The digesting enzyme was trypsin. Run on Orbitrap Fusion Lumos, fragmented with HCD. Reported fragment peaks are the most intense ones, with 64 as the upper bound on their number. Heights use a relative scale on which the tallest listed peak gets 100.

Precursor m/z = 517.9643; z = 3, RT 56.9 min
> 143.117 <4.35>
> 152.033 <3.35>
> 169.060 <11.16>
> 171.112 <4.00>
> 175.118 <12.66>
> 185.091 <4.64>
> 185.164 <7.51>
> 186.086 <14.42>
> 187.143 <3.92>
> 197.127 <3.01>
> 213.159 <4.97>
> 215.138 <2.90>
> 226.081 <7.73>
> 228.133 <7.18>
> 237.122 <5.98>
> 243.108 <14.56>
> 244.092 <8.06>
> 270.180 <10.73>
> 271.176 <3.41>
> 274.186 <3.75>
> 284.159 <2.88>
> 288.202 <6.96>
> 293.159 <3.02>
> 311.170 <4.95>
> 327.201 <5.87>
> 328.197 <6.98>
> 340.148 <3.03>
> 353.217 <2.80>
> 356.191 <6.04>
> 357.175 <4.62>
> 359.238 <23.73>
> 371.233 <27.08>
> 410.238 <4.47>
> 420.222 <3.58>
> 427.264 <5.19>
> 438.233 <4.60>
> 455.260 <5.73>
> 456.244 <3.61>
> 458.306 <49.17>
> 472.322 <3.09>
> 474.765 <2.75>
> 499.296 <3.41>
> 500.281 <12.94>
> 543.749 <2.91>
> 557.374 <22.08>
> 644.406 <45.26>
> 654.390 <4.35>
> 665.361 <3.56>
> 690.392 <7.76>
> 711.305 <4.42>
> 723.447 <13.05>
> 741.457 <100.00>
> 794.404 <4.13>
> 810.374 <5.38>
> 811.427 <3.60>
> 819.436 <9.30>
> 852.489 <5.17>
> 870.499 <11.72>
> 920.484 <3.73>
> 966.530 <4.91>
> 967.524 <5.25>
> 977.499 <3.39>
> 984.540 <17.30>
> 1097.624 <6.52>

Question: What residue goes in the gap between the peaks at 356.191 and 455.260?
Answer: Here the gap is 99.069, a match for valine (V) with its residue mass of 99.068.

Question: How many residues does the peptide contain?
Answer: The peptide is 15 residues long.

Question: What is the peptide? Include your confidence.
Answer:
1) GQGIVLNEPSVVAIR (confident)

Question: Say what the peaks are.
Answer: 143.117 -> GI-CO internal | 169.060 -> b2-NH3 | 171.112 -> GI internal | 175.118 -> y1 | 185.091 -> PS internal | 185.164 -> IV-CO internal | 186.086 -> b2 | 213.159 -> IV internal | 226.081 -> b3-NH3 | 228.133 -> LN internal | 243.108 -> b3 | 244.092 -> NE internal | 270.180 -> GIV internal | 271.176 -> y2-NH3 | 284.159 -> PSV internal | 288.202 -> y2 | 327.201 -> VLN internal | 328.197 -> a4 | 356.191 -> b4 | 357.175 -> LNE internal | 359.238 -> y3 | 371.233 -> y7++ | 427.264 -> a5 | 438.233 -> b5-NH3 | 455.260 -> b5 | 456.244 -> VLNE internal | 458.306 -> y4 | 557.374 -> y5 | 644.406 -> y6 | 665.361 -> b7-NH3 | 723.447 -> y7-H2O | 741.457 -> y7 | 794.404 -> b8-NH3 | 811.427 -> b8 | 852.489 -> y8-H2O | 870.499 -> y8 | 966.530 -> y9-H2O | 967.524 -> y9-NH3 | 977.499 -> b10-H2O | 984.540 -> y9 | 1097.624 -> y10